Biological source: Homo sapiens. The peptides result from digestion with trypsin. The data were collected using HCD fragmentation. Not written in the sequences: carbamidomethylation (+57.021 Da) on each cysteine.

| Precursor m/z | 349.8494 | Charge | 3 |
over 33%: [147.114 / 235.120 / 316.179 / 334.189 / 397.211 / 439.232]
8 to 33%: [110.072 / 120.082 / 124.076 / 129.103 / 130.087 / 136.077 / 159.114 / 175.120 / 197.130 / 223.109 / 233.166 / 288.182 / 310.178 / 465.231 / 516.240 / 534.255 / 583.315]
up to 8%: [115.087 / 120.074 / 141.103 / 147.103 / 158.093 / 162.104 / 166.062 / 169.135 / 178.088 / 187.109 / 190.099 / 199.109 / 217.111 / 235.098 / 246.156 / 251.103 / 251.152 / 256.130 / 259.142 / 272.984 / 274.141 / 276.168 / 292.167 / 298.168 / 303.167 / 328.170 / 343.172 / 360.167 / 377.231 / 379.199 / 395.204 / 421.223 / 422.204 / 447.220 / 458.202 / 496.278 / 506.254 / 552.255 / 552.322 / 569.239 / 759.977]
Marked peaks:
ion	m/z
y1+	147.114
y2+	310.178
y3+	397.211
y3++	199.109
y4+	496.278
y5+	583.315
b2+	235.120
b3+	334.189
b4+	465.231
y1-H2O+	129.103
y1-NH3+	130.087
y2-H2O+	292.167
y3-H2O+	379.199
b2-H2O+	217.111
b3-H2O+	316.179
b4-H2O+	447.220
b5-H2O+	534.255
int SV-CO	159.114
int PV-CO	169.135
int SV	187.109
int PV	197.130
int SY-CO	223.109
int SY	251.103
int SVS-H2O	256.130
int SVS	274.141
int PVM	328.170
immonium H	110.072
immonium Y	136.077
Best hit: HPVMSVSYK
Assignment confidence: 99%
Runners-up: none
PTMs: none; Elemental formula: C47H74N12O13S; Precursor error: +4.3 ppm; Matched intensity: 69%; Protein match: Proton-activated chloride channel (PACC1, Q9H813); Species: Homo sapiens; Order taken from the database: H1-P2